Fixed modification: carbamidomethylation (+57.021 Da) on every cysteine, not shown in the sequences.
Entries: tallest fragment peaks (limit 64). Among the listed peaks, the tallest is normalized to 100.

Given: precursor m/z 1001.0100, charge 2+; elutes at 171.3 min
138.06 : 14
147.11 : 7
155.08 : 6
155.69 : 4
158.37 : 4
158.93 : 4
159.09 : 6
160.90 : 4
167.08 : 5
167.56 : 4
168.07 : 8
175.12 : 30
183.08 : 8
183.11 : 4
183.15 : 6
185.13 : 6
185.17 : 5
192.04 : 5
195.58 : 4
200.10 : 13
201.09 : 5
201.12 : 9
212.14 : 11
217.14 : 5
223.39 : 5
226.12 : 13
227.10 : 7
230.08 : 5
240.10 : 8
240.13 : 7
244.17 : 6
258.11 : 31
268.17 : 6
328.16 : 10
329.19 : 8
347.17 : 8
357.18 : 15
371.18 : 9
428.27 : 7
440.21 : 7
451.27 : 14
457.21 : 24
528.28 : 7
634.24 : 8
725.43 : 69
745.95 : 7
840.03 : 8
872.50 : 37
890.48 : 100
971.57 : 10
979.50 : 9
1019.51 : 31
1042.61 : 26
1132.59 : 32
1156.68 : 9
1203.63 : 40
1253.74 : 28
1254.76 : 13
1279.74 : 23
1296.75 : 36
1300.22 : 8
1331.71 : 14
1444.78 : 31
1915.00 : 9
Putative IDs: {"AQQEVLQALEPQVDYLR picked at isotope +1": "90%"}
Mods: none | Bond coverage: 11 of 16 | Residues whose order the peaks leave open: A1-Q2, P11-D14, Y15-L16
Assignments:
138.06 : 14 <unassigned>
147.11 : 7 <unassigned>
155.08 : 6 <unassigned>
155.69 : 4 <unassigned>
158.37 : 4 <unassigned>
158.93 : 4 <unassigned>
159.09 : 6 <unassigned>
160.90 : 4 <unassigned>
167.08 : 5 <unassigned>
167.56 : 4 <unassigned>
168.07 : 8 <unassigned>
175.12 : 30 <y1>
183.08 : 8 <b2-NH3>
183.11 : 4 <unassigned>
183.15 : 6 <unassigned>
185.13 : 6 <unassigned>
185.17 : 5 <unassigned>
192.04 : 5 <unassigned>
195.58 : 4 <unassigned>
200.10 : 13 <b2>
201.09 : 5 <unassigned>
201.12 : 9 <unassigned>
212.14 : 11 <unassigned>
217.14 : 5 <unassigned>
223.39 : 5 <unassigned>
226.12 : 13 <unassigned>
227.10 : 7 <unassigned>
230.08 : 5 <unassigned>
240.10 : 8 <unassigned>
240.13 : 7 <unassigned>
244.17 : 6 <unassigned>
258.11 : 31 <unassigned>
268.17 : 6 <unassigned>
328.16 : 10 <b3>
329.19 : 8 <unassigned>
347.17 : 8 <unassigned>
357.18 : 15 <int QEV>
371.18 : 9 <unassigned>
428.27 : 7 <unassigned>
440.21 : 7 <int PQVD>
451.27 : 14 <y3>
457.21 : 24 <b4>
528.28 : 7 <unassigned>
634.24 : 8 <unassigned>
725.43 : 69 <unassigned>
745.95 : 7 <unassigned>
840.03 : 8 <unassigned>
872.50 : 37 <unassigned>
890.48 : 100 <y7>
971.57 : 10 <unassigned>
979.50 : 9 <unassigned>
1019.51 : 31 <y8>
1042.61 : 26 <unassigned>
1132.59 : 32 <y9>
1156.68 : 9 <unassigned>
1203.63 : 40 <y10>
1253.74 : 28 <unassigned>
1254.76 : 13 <unassigned>
1279.74 : 23 <unassigned>
1296.75 : 36 <unassigned>
1300.22 : 8 <unassigned>
1331.71 : 14 <y11>
1444.78 : 31 <y12>
1915.00 : 9 <unassigned>

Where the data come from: Species of origin: Homo sapiens. Conditions of this sample: material: colon mucosa biopsy (sigmoid); clinical group: ulcerative colitis (non-inflamed tissue); method: nanoLC C18, Q Exactive Plus, positive DDA, label-free. Proteolysis was carried out with trypsin. Tandem mass spectra were obtained by HCD.